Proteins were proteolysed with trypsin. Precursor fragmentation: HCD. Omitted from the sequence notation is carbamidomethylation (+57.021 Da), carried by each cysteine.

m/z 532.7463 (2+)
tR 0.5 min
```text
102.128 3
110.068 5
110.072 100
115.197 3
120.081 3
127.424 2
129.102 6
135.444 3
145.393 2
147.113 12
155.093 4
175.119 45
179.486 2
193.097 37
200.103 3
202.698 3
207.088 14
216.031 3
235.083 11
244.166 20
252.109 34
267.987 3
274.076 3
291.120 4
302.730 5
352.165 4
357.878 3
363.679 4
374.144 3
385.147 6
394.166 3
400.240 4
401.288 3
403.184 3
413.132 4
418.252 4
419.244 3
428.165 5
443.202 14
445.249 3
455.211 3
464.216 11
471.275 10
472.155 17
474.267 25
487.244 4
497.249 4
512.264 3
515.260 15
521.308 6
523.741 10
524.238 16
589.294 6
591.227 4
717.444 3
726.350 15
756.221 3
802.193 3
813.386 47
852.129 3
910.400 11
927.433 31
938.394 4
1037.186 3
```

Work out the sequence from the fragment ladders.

In neutral form, the 2+ precursor at m/z 532.7463 has a mass of 1063.478 Da.

y ions: C-terminus first, starting mass water plus a proton (19.018):
y1 175.119: +156.101 = R
y ion 474.267: +299.148 = perhaps L/I + W (order unknown)
y ion 589.294: +115.027 = D
y ion 726.350: +137.056 = H
y ion 813.386: +87.036 = S
y ion 927.433: +114.047 = N
Gap between the last y ion and the whole peptide (MH+): 137.05 = H

Stepping through the b ions from the N-terminus, beginning from a proton (1.007):
b2 252.109: +251.102 = perhaps H + N (order unknown)
b ion 591.227: +339.118 = a stretch that the mass alone does not identify

The steps fix HNSHD<299.148>R, where a mass stands for residues that they leave open.

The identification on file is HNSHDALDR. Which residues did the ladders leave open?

Gap 299.148 -> ALD (299.148)
Calculated mass 1063.480 Da; observed 1063.478 Da.

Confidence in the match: 0.99
Explained peaks:
175.119	y1
474.267	y4
589.294	y5
726.350	y6
363.679	y6²⁺
813.386	y7
927.433	y8
464.216	y8²⁺
252.109	b2
591.227	b5
910.400	y8-NH3
455.211	y8-H2O²⁺
235.083	b2-NH3
523.741	prec-H2O²⁺
524.238	prec-NH3²⁺
110.072	immonium H